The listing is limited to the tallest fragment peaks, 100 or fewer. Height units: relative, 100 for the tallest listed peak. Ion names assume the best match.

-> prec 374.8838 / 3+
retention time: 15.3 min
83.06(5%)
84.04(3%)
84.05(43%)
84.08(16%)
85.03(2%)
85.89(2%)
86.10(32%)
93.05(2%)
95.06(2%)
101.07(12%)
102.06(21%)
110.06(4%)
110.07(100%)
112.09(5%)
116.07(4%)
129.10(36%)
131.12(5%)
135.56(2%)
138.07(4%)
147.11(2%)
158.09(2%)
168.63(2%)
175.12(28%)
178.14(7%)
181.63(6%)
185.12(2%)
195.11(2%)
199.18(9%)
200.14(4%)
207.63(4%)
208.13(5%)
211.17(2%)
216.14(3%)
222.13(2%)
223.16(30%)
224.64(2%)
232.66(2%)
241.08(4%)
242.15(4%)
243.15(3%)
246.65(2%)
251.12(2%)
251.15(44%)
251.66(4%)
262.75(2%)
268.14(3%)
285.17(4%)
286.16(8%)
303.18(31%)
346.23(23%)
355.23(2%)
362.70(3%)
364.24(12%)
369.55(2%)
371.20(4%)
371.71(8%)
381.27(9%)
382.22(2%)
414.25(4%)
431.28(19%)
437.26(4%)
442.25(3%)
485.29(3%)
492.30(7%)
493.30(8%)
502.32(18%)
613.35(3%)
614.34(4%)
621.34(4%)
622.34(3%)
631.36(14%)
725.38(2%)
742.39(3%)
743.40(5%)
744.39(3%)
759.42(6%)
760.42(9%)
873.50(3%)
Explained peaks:
84.05 imm E-H2O
84.08 imm K-NH3
86.10 imm L/I
101.07 imm Q
102.06 imm E
110.07 imm H
112.09 imm R-NH3
158.09 y1-NH3
175.12 y1
200.14 internal AK
207.63 y3-NH3++
216.14 y3++
223.16 a2
242.15 internal LQ
243.15 y4-NH3++
246.65 b4++
251.15 b2
251.66 y4++
285.17 y2-H2O
286.16 y2-NH3
303.18 y2
346.23 b3-H2O
364.24 b3
371.20 y6-H2O++
414.25 y3-NH3
431.28 y3
485.29 y4-NH3
492.30 b4
493.30 y8++
502.32 y4
613.35 y5-H2O
614.34 y5-NH3
621.34 b5
631.36 y5
742.39 y6-NH3
759.42 y6
Best candidate: HLLQEAKQR (prob. 99%)
Elemental formula: C48H83N17O14 | Mass error: -0.9 ppm | Bond coverage: 8 of 8 | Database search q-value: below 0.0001 | Measured neutral mass: 1121.630 Da | Order not shown by the fragments: none

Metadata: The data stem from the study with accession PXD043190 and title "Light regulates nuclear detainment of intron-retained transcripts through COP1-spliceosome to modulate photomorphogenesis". The specimen is from Arabidopsis thaliana. Conditions of this sample: genotype: DCS2 overexpression (YFP tag); treatment: immunoprecipitation bait DCS2 (YFP tag). Cleaved with trypsin. Peptides were fragmented with HCD and the spectra were recorded on Orbitrap Fusion.